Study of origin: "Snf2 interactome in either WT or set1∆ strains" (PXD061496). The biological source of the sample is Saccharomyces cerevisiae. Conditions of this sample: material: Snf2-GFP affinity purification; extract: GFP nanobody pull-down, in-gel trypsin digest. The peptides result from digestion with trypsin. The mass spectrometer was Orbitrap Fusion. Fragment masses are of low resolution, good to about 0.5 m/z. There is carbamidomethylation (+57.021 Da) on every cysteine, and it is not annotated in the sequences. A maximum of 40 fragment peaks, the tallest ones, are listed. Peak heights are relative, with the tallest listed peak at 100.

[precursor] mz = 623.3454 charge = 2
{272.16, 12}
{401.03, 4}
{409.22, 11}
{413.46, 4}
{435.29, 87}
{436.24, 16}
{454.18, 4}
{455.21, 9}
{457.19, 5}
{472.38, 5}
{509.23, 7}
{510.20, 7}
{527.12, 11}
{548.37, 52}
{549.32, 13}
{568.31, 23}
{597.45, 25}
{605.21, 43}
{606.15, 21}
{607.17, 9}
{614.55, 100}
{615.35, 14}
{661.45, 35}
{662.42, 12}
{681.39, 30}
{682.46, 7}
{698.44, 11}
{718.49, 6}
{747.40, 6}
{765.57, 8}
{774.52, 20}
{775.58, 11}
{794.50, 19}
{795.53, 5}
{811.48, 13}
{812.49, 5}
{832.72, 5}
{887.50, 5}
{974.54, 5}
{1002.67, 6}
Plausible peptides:
1. QDS[Formyl]ILIIYPR (80%)
2. [Formyl]-QDSILIIYPR (5%)
Positional isomers that this scan does not fully resolve.
Taxon: Saccharomyces cerevisiae; Measured neutral mass: 1244.676 Da
Annotation (top candidate): 614.55 -> precursor-H2O(2+), 435.29 -> y3, 548.37 -> y4, 661.45 -> y5, 681.39 -> b6-NH3, 568.31 -> b5-NH3, 774.52 -> y6, 794.50 -> b7-NH3, 436.24 -> y3 13C, 549.32 -> y4 13C, 811.48 -> b7, 662.42 -> y5 13C, 272.16 -> y2, 775.58 -> y6 13C, 698.44 -> b6, 455.21 -> b4-NH3, 682.46 -> b6-NH3 13C, 1002.67 -> y8, 887.50 -> y7, 472.38 -> b4, 795.53 -> b7-NH3 13C, 974.54 -> b8, 812.49 -> b7 13C, 454.18 -> b4-H2O